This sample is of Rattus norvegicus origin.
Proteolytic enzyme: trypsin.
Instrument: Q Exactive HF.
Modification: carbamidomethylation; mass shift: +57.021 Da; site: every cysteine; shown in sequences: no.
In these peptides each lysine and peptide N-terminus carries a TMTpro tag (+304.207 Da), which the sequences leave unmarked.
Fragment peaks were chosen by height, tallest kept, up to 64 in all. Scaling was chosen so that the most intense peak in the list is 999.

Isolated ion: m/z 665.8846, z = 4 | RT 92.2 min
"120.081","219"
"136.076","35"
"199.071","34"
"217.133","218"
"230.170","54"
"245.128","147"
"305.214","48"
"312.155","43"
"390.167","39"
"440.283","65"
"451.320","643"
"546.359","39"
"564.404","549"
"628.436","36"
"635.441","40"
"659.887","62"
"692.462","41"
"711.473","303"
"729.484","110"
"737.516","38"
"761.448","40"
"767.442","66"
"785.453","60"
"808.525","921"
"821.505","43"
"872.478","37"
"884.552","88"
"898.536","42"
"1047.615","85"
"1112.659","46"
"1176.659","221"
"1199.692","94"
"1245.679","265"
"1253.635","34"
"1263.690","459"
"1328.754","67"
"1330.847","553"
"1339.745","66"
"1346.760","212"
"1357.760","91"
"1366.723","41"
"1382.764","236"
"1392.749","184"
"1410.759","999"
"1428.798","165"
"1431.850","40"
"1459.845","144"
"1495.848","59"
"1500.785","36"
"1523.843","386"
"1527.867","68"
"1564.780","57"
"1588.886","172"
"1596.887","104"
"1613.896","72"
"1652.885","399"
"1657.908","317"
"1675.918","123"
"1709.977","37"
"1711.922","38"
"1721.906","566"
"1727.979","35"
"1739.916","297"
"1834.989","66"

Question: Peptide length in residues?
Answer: The peptide has 14 residues.

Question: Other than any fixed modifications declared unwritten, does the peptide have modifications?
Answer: Reportable modification: yes; oxidation on M2.

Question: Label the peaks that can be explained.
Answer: 451.320 = y1 +K, 564.404 = y2 +L, 711.473 = y3 +F, 808.525 = y4 +P, 737.516 = b1 +K, 884.552 = b2 +M(+15.99), 1047.615 = b3 +Y, 1176.659 = b4 +E, 1263.690 = b5 +S, 1410.759 = b6 +F, 1523.843 = b7 +I, 1652.885 = b8 +E, 1739.916 = b9 +S, 1596.887 = y11-NH3, 1112.659 = b4-CH4SO, 1199.692 = b5-CH4SO, 1245.679 = b5-H2O, 1346.760 = b6-CH4SO, 1392.749 = b6-H2O, 1459.845 = b7-CH4SO, 1588.886 = b8-CH4SO, 1675.918 = b9-CH4SO, 1721.906 = b9-H2O, 1834.989 = b10-H2O, 1382.764 = a6, 1495.848 = a7, 1711.922 = a9, 217.133 = int PF-CO, 245.128 = int PF, 120.081 = immonium F, 136.076 = immonium Y, 305.214 = tag ion

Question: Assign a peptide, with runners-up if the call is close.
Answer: KM(+15.99)YESFIESLPFLK (high, 99%)

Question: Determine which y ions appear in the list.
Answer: y1, y2, y3 and y4.

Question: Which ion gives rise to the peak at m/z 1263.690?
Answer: m/z 1263.690: b5, the first 5 residues (KMYES), charge 1+.